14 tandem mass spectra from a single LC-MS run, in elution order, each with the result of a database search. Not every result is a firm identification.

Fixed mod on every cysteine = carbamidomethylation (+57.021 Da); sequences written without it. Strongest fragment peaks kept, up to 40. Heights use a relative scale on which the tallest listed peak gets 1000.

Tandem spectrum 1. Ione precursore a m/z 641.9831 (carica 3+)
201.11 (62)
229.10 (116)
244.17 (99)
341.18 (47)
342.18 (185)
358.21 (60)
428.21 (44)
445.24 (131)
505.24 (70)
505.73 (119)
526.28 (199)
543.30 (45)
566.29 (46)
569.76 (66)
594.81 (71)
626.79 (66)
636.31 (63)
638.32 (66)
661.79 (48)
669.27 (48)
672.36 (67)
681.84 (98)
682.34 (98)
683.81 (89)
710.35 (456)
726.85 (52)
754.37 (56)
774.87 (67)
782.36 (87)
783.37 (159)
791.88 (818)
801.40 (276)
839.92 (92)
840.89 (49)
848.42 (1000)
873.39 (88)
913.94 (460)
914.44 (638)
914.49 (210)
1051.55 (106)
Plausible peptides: no confident match

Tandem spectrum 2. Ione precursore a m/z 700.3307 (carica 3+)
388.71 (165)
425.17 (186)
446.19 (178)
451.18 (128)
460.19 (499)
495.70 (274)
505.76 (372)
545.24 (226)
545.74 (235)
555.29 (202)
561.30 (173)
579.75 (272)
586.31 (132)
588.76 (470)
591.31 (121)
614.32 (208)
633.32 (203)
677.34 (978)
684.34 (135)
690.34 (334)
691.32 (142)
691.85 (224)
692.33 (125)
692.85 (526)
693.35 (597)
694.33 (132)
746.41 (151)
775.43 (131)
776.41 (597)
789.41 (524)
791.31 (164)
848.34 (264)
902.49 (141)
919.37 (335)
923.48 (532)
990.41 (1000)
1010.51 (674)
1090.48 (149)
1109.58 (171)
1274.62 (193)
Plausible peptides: unassigned

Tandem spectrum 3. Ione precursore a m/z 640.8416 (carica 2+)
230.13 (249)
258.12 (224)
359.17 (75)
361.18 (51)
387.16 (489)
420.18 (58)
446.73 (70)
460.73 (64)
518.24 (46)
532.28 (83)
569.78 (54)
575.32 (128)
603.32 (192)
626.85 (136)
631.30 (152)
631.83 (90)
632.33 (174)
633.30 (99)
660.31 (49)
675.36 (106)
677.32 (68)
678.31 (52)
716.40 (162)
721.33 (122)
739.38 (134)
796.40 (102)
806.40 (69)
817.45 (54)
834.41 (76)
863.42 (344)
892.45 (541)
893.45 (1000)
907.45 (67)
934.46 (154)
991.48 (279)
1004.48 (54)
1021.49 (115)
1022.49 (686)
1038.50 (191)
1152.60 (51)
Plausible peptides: unassigned

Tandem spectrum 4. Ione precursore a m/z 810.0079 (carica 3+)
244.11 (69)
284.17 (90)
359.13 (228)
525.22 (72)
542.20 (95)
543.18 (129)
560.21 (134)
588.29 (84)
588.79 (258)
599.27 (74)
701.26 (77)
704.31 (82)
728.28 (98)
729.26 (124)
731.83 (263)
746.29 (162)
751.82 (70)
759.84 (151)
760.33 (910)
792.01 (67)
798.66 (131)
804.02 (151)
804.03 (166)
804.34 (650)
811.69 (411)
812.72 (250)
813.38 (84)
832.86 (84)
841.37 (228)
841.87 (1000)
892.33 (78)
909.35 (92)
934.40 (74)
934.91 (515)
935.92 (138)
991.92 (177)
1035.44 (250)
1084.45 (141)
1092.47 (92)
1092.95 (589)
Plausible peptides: unassigned

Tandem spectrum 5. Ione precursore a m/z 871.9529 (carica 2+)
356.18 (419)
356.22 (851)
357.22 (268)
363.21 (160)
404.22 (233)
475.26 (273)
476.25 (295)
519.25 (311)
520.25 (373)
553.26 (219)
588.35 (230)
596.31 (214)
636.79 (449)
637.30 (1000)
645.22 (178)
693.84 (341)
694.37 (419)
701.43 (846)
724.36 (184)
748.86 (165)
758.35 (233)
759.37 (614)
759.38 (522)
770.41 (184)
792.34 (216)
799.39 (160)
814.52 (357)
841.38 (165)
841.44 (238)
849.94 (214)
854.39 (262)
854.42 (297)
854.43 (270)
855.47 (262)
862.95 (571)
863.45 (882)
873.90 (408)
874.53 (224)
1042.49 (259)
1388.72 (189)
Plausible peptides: unidentified

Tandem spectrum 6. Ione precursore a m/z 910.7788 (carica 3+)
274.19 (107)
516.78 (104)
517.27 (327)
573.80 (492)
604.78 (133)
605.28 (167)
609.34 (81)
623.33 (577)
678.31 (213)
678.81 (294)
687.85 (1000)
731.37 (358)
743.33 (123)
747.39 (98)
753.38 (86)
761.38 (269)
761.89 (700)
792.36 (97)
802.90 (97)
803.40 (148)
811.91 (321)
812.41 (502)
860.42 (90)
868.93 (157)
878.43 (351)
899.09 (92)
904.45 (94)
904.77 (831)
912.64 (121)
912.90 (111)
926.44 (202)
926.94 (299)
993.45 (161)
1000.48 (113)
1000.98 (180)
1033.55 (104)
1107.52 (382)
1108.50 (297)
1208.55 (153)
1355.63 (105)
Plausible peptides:
* VPVVGGHSEAVNVEFTNDFDVNEVR as its M+1 isotope (prob. 0.90)
Modified residues: none | Monoisotopic mass: 2728.3093 Da | Explained intensity: 84% | Cleavages seen: 11 of 24 | Residues whose order the peaks leave open: V1-V11, D20-V21, N22-E23, V24-R25
Labelled peaks:
274.19 (107) <y_2>
516.78 (104) <b_11++>
517.27 (327) <y_4>
573.80 (492) <b_12++>
604.78 (133) <y_10++>
605.28 (167) <?>
609.34 (81) <?>
623.33 (577) <b_13++>
678.31 (213) <y_11++>
678.81 (294) <y_11++ M+1>
687.85 (1000) <b_14++>
731.37 (358) <y_6>
743.33 (123) <?>
747.39 (98) <?>
753.38 (86) <?>
761.38 (269) <b_15++>
761.89 (700) <b_15++ M+1>
792.36 (97) <y_13++>
802.90 (97) <b_16-H2O++>
803.40 (148) <b_16-NH3++>
811.91 (321) <b_16++>
812.41 (502) <b_16++ M+1>
860.42 (90) <y_7-H2O>
868.93 (157) <b_17++>
878.43 (351) <y_7>
899.09 (92) <?>
904.45 (94) <precursor-H2O+++>
904.77 (831) <precursor-NH3+++>
912.64 (121) <?>
912.90 (111) <?>
926.44 (202) <b_18++>
926.94 (299) <b_18++ M+1>
993.45 (161) <y_8>
1000.48 (113) <?>
1000.98 (180) <?>
1033.55 (104) <?>
1107.52 (382) <y_9>
1108.50 (297) <?>
1208.55 (153) <y_10>
1355.63 (105) <y_11>

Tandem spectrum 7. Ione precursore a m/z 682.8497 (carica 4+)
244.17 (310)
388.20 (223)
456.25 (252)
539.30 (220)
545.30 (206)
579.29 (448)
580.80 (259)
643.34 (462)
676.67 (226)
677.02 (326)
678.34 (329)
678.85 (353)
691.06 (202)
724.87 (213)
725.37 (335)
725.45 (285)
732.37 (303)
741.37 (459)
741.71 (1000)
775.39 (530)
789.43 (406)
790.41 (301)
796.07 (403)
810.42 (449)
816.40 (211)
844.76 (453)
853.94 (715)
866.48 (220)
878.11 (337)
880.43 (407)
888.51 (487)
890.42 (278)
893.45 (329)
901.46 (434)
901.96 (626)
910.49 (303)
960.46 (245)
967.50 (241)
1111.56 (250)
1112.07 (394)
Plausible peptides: no peptide assigned

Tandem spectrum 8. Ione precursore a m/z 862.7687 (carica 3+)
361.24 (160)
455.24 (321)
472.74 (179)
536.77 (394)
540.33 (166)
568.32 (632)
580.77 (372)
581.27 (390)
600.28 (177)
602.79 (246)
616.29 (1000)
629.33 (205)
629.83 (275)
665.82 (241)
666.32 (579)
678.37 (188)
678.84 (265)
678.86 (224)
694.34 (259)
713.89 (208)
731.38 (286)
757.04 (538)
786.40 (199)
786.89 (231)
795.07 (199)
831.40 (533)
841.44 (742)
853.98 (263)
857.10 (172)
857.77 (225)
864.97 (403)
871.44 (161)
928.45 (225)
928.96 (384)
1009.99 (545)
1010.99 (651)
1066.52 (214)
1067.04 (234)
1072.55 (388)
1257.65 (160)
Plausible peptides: no peptide assigned
Part of the spectrum fits: GFLHLYNGQEAVLAGALHAM[Oxidation]DLTK (3+, m/z 862.44): 361.24 is y_3 | 455.24 is b_4 | 568.32 is b_5 | 694.34 is y_6 | 831.40 is y_7 | 1072.55 is y_10

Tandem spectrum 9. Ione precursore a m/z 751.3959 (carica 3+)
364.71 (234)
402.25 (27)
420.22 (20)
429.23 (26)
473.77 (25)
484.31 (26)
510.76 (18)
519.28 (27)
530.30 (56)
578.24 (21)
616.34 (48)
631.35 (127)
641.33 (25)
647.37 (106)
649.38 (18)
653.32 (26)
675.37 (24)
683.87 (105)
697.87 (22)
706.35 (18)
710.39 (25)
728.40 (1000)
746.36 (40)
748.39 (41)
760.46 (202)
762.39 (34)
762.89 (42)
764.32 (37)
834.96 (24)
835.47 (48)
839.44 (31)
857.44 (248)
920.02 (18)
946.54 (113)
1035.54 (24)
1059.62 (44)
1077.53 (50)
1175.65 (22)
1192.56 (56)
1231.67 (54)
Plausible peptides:
* IKLEYIWLDGYEPTQNLR as its M+1 isotope (prob. 0.90)
Modified residues: none | Monoisotopic mass: 2250.1685 Da | Explained intensity: 86% | Cleavages seen: 12 of 17 | Residues whose order the peaks leave open: I1-E4, N16-R18
Labelled peaks:
364.71 (234) <y_6++>
402.25 (27) <y_3>
420.22 (20) <y_7-H2O++>
429.23 (26) <y_7++>
473.77 (25) <b_7++>
484.31 (26) <b_4>
510.76 (18) <y_8++>
519.28 (27) <int. LEYI>
530.30 (56) <y_4>
578.24 (21) <?>
616.34 (48) <b_10++>
631.35 (127) <y_5>
641.33 (25) <?>
647.37 (106) <b_5>
649.38 (18) <?>
653.32 (26) <y_11++>
675.37 (24) <?>
683.87 (105) <?>
697.87 (22) <b_11++>
706.35 (18) <?>
710.39 (25) <y_6-H2O>
728.40 (1000) <y_6>
746.36 (40) <y_12++>
748.39 (41) <?>
760.46 (202) <b_6>
762.39 (34) <b_12++>
762.89 (42) <b_12++ M+1>
764.32 (37) <?>
834.96 (24) <?>
835.47 (48) <?>
839.44 (31) <y_7-H2O>
857.44 (248) <y_7>
920.02 (18) <?>
946.54 (113) <b_7>
1035.54 (24) <?>
1059.62 (44) <b_8>
1077.53 (50) <y_9>
1175.65 (22) <?>
1192.56 (56) <y_10>
1231.67 (54) <b_10>

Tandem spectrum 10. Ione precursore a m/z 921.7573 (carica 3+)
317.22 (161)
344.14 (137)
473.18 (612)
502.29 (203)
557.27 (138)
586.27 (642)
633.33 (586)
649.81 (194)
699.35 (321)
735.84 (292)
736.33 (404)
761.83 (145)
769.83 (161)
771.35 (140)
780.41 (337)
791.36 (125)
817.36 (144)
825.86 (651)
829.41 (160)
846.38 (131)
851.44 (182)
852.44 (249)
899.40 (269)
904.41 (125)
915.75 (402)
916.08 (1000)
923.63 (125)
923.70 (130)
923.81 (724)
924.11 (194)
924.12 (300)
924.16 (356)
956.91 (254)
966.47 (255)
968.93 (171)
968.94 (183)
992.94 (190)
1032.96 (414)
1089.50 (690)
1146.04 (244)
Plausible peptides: no reliable match

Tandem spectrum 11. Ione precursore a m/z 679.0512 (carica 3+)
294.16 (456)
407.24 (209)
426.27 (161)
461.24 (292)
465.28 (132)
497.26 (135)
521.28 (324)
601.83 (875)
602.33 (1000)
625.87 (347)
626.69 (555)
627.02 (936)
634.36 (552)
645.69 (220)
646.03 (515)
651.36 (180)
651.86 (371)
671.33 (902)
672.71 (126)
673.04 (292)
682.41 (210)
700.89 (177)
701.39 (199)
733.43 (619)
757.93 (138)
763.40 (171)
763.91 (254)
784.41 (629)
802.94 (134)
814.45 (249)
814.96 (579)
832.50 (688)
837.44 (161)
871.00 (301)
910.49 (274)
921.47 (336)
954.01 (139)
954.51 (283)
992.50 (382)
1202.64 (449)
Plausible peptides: unassigned
Part of the spectrum fits: VGHINLVVPIAHIWYFR (3+, m/z 678.72): 294.16 is b_3 | 407.24 is b_4 | 521.28 is b_5 | 634.36 is b_6 | 671.33 is y_4 | 733.43 is b_7 | 784.41 is y_5 | 832.50 is b_8 | 921.47 is y_6

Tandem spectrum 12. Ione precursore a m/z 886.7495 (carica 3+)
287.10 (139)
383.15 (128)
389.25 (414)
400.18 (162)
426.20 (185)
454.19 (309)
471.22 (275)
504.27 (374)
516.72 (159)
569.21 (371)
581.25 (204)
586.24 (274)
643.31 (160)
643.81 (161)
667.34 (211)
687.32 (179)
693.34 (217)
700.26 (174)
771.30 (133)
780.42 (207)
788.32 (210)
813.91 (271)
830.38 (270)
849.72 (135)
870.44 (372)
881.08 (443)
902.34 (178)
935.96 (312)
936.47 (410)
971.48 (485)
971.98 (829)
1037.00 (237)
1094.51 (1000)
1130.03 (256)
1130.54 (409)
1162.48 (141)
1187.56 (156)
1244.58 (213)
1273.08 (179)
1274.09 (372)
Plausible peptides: unidentified
Part of the spectrum fits: LGDNADMAMIELVDFNEIYNGGKK (3+, m/z 886.42): 389.25 is y_4 | 400.18 is b_4 | 471.22 is b_5 | 586.24 is b_6 | 788.32 is b_8

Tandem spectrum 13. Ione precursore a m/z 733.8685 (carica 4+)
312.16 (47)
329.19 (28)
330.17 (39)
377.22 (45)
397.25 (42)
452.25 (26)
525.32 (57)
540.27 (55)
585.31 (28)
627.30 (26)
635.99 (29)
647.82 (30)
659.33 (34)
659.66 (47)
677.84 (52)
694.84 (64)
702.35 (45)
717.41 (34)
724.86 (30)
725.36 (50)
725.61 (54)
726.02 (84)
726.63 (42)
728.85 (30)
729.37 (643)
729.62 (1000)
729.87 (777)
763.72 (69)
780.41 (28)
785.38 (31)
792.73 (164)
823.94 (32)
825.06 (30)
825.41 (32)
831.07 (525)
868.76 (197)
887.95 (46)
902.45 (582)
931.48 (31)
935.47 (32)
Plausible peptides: not identified

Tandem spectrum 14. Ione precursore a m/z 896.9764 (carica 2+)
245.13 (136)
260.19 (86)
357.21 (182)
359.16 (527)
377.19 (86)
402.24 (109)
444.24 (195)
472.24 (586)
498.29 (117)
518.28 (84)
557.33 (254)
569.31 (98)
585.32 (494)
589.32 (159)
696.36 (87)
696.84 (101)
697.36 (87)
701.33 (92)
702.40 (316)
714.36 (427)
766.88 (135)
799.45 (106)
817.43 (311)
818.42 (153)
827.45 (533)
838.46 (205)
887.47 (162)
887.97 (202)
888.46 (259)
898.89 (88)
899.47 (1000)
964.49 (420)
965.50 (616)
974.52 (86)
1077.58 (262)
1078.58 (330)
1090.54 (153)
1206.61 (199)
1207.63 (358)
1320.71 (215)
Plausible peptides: no peptide assigned
Part of the spectrum fits: DKDILEIFDLAEEIK (2+, m/z 895.97): 359.16 is b_3 | 472.24 is b_4 | 518.28 is y_4 | 585.32 is b_5 | 589.32 is y_5 | 817.43 is y_7 | 827.45 is b_7 | 964.49 is y_8 | 974.52 is b_8 | 1077.58 is y_9

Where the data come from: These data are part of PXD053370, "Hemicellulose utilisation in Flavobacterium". The sample is from Flavobacterium sp. F52. Conditions of this sample: material: whole cells; medium: minimal A medium with glucose. Proteins were cut into peptides with trypsin. Tandem mass spectra were obtained on Orbitrap Fusion.